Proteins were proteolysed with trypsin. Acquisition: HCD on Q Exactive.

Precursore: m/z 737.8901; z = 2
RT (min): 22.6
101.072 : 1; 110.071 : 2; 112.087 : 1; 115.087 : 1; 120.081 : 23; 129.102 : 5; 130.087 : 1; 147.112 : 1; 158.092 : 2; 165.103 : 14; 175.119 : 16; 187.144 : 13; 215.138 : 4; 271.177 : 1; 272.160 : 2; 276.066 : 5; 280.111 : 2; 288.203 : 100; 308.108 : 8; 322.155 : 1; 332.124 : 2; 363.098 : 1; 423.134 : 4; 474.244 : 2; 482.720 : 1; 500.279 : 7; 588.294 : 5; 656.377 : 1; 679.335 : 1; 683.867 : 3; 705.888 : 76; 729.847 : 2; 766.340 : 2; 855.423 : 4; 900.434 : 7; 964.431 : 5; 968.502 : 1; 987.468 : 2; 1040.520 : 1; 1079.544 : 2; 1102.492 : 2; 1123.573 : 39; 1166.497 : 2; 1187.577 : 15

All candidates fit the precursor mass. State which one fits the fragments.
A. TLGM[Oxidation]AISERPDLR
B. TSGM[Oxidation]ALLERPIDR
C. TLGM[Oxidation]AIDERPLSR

Choice A (TLGM[Oxidation]AISERPDLR).

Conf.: 99%
Labelled peaks:
mz,ion
112.087,imm R-17
158.092,y1-17
175.119,y1
187.144,a2
215.138,b2
271.177,y2-17
272.160,b3
288.203,y2
500.279,y4
656.377,y5
705.888,precursor-64^2
855.423,y7-17
968.502,y8-17
1123.573,b11-64
1187.577,b11